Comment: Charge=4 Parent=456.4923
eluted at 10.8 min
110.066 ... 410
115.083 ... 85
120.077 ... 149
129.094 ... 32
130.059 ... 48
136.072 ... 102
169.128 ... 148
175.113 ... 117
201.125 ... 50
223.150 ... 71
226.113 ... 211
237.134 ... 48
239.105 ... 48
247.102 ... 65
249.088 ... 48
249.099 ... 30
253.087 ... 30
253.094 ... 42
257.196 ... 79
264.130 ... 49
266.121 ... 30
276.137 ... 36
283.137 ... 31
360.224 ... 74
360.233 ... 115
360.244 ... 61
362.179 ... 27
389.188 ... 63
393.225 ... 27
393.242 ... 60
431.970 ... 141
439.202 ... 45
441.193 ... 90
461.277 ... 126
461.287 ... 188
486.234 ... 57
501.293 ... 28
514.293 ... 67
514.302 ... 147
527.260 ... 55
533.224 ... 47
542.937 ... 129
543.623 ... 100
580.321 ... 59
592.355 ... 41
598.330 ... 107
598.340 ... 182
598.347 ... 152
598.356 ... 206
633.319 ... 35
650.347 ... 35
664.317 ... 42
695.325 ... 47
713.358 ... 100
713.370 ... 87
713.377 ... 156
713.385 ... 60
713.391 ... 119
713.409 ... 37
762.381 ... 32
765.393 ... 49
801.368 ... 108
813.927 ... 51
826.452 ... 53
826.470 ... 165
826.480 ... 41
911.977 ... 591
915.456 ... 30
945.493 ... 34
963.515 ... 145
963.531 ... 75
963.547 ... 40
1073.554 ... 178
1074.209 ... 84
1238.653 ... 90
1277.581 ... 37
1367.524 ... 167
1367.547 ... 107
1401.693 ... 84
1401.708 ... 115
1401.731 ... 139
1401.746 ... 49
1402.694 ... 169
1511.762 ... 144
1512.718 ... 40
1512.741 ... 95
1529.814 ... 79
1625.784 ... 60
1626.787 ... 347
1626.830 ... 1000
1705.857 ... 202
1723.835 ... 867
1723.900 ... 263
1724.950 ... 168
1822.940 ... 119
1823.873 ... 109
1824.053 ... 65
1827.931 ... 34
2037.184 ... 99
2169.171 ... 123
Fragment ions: a2 = 169.128 | y1 = 175.113 | y3 = 360.233 | int(PQY) = 389.188 | int(QYF) = 439.202 | y4 = 461.287 | int(PPQY) = 486.234 | y13+++ = 542.937 | y5-H2O = 580.321 | y5 = 598.340 | int(PQYFQ) = 664.317 | y6 = 713.370 | y12++ = 765.393 | int(PQYFQH) = 801.368 | y13++ = 813.927 | y7 = 826.452 | precursor++ = 911.977 | y8-H2O = 945.493 | y8 = 963.515 | y9-H2O = 1073.554 | y10 = 1238.653 | y11 = 1401.708 | y11 M+1 = 1402.694 | y12-H2O = 1511.762 | y12-NH3 = 1512.741 | y12 = 1529.814 | y13 = 1626.830 | y14-H2O = 1705.857 | y14 = 1723.835 | precursor = 1822.940
ID: VPPQYFQHLDHTGKR 0.99
Precursor mass error: +6.9 ppm
Backbone bonds with an ion: 12 of 14
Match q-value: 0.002
Taxon: Homo sapiens
Stretches of unproven order: F6-Q7, G13-K14

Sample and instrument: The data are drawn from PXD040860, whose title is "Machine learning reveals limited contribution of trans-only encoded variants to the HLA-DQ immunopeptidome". Organism: Homo sapiens. Sample conditions: run type: fraction series; strain: IHW09061; material: HLA-homozygous B lymphoblastoid cells; medium: RPMI with 15% fetal bovine serum and sodium pyruvate; extract: HLA-DQ-bound peptides (SPVL3 antibody affinity eluate); fraction: RP-HPLC fraction 19. The peptides were measured without protease digestion. The instrument was TripleTOF 5600.